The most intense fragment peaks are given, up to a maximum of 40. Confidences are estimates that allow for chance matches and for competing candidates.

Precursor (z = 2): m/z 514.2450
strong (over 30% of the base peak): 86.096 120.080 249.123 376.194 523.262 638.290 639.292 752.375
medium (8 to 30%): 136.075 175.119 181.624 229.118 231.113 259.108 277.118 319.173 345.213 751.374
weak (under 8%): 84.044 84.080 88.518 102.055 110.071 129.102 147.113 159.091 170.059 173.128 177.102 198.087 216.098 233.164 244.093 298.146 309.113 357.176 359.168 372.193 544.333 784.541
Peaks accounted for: 84.044 = Imm-E-H2O | 86.096 = Imm-L/I | 102.055 = a1 | 120.080 = Imm-F | 175.119 = y1 | 229.118 = ID internal | 249.123 = a2 | 259.108 = b2-H2O | 277.118 = b2 | 319.173 = y3 | 359.168 = y4-NH3 | 372.193 = b3-H2O | 376.194 = y4 | 523.262 = y5 | 638.290 = y6 | 751.374 = y7
Peptide call: EFIDFGGSR (confidence 0.99)
PTMs: none | Formula: C46H66N12O15 | Precursor mass error: -1.6 ppm | Cleavages seen: 6 of 8 | Measured neutral mass: 1026.475 Da | Cleavage: one end was not made by the enzyme | Order not fixed by the main ion series: E1-F2, G7-S8

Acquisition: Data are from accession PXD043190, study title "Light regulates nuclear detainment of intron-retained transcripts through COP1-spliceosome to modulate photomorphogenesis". This sample is of Arabidopsis thaliana origin. The sample: genotype: DCS2 overexpression (YFP tag); treatment: immunoprecipitation bait DCS2 (YFP tag). The sample was digested using trypsin. Peptides were fragmented with HCD and the spectra were recorded on Orbitrap Fusion.